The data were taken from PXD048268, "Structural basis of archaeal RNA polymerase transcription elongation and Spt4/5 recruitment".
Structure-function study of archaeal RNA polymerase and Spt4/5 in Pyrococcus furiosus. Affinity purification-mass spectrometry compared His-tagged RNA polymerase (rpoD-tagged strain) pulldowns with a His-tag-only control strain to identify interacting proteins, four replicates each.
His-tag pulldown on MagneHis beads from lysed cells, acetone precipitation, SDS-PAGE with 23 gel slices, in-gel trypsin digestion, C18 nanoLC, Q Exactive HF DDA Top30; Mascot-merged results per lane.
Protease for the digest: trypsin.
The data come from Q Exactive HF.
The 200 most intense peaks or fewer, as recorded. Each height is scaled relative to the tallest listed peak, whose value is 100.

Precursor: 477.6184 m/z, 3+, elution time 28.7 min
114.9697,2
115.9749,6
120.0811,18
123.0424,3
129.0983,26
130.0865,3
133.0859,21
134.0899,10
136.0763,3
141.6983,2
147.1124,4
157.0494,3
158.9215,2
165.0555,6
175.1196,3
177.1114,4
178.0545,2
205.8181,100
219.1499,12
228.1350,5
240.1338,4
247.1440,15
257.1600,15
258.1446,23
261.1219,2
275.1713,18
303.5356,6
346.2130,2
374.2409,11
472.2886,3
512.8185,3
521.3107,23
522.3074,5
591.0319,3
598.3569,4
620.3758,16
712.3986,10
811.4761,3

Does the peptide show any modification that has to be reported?
No, nothing to report.

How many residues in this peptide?
It contains 13 residues.

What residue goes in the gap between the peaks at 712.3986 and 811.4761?
Spacing 99.0775 -> valine (V), residue mass 99.0684.

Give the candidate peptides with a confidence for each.
IKEVGANVVFVQK
Confidence: 0.99
Alternative assignments: -

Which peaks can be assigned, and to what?
y2-NH3+ at 258.1446, y4+ at 521.3107, y2+ at 275.1713, F immonium at 120.0811, y5+ at 620.3758, y2-H2O+ at 257.1600, y3+ at 374.2409, b7+ at 712.3986, int(VGA) at 228.1350, b6+ at 598.3569, b3-H2O++ at 177.1114, y1+ at 147.1124, b8+ at 811.4761, y1-NH3+ at 130.0865, int(VVF) at 346.2130